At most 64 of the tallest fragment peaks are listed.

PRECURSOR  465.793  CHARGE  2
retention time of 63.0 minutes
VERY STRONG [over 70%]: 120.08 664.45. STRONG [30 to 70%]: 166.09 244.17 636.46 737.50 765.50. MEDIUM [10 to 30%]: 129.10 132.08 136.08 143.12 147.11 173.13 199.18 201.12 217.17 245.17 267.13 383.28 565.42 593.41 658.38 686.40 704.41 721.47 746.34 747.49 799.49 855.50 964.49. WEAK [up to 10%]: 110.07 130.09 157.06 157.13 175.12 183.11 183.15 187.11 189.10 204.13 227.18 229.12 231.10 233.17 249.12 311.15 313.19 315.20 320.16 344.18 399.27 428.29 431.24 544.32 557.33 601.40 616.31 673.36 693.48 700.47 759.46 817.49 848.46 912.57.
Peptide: LLRPLATF, high
Modified residues: none
Formula: C45H75N11O10
Calculated monoisotopic mass: 929.5698 Da
Share of listed intensity explained: 57%
Backbone bonds with an ion: 6 of 7
Order taken from the database: P4-L5
Labelled peaks:
- 120.08: imm F
- 166.09: y1
- 199.18: a2
- 227.18: b2
- 249.12: y2-H2O
- 267.13: y2
- 320.16: y3-H2O
- 383.28: b3
- 565.42: a5
- 593.41: b5
- 636.46: a6
- 664.45: b6
- 686.40: y6-H2O
- 704.41: y6
- 737.50: a7
- 747.49: b7-H2O
- 765.50: b7
- 799.49: y7-H2O
- 817.49: y7

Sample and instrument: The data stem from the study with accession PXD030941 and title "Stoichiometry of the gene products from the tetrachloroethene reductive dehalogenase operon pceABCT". The sample was digested using trypsin. For these measurements the instrument was Orbitrap Exploris 480.